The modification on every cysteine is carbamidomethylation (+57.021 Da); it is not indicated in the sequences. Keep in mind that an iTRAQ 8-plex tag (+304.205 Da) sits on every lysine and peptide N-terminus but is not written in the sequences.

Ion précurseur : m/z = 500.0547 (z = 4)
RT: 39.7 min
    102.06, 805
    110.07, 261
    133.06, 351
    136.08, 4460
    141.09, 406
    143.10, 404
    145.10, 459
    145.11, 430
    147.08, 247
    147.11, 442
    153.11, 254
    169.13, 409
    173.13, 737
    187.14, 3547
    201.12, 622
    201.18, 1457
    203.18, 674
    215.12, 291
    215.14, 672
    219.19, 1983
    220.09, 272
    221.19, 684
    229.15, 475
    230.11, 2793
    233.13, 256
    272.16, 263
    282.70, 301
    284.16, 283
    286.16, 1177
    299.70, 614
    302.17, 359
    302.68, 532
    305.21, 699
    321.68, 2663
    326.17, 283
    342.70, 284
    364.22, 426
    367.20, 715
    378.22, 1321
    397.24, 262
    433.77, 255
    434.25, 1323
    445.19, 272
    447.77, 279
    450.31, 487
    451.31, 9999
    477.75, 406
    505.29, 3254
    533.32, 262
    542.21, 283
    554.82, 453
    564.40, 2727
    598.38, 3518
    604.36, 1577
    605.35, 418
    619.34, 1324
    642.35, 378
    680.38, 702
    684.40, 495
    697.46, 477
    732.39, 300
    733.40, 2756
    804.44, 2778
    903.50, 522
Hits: {"EIHPIDVEPVIK": "secure"}
Mods: only the fixed ones | Molecular formula: C78[13C]14H153N21[15N]2O25 | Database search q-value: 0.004 | Protein: GDT1 family protein (C7M84_000512, A0A3R7PS04) | Residues: 9-20 | Measured neutral mass: 1996.190 Da | Termini: one end was not made by the enzyme | Order taken from the database: I2-H3, P4-I5, P9-V10
Fragment matches: 102.06 imm. E | 110.07 imm. H | 282.70 y2^2 | 305.21 tag ion | 326.17 PID internal | 342.70 b3^2 | 434.25 b1 | 447.77 b5^2 | 451.31 y1 | 505.29 b6^2 | 554.82 b7^2 | 564.40 y2 | 619.34 b8^2 | 684.40 b3

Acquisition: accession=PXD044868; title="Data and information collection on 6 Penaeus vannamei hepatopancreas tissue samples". The material is from Penaeus vannamei. Protease: trypsin. Instrument = Q Exactive HF.